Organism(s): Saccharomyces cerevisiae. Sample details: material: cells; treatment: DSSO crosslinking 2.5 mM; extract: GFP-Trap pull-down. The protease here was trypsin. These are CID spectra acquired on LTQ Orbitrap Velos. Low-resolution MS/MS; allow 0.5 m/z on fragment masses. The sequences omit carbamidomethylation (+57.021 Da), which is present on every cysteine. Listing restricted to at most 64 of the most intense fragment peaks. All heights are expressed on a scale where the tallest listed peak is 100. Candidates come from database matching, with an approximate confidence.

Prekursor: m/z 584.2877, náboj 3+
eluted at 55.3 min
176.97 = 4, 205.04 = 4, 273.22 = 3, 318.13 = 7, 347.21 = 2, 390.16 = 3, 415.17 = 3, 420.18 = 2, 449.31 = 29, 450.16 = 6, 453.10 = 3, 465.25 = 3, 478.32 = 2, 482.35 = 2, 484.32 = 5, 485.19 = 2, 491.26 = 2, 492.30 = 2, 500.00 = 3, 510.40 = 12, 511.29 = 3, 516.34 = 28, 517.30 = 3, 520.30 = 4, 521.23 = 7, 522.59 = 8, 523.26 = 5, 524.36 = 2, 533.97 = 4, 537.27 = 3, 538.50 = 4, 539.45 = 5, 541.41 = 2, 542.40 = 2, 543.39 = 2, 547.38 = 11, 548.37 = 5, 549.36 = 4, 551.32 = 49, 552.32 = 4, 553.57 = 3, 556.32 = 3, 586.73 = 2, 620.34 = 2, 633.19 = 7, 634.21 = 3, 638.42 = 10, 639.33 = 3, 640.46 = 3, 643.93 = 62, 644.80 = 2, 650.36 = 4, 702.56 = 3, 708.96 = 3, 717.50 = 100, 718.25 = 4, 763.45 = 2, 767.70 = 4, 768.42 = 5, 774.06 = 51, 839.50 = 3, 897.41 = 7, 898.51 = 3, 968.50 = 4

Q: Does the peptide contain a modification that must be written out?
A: Negative.

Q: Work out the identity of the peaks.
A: 484.32 (y4) | 640.46 (y6) | 897.41 (y8) | 449.31 (y8^2) | 551.32 (y10^2) | 643.93 (y12^2) | 717.50 (y13^2) | 774.06 (y14^2) | 516.34 (y14^3) | 205.04 (b2) | 318.13 (b3) | 465.25 (b4) | 650.36 (b6) | 510.40 (y14-H2O^3) | 547.38 (b10-H2O^2) | 898.51 (y8 isotope)

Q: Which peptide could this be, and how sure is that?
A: GFLFNAGFPCGVTAHR
Confidence: 99%
Also possible: -

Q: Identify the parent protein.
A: Trafficking protein particle complex subunit 31 (TRS31, Q03337), residues 239 to 254.

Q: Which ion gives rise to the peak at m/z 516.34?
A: Ion y14^3 is the peak at m/z 516.34: the last 14 residues (LFNAGFPCGVTAHR), charge 3+.

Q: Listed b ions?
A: b2, b3, b4 and b6.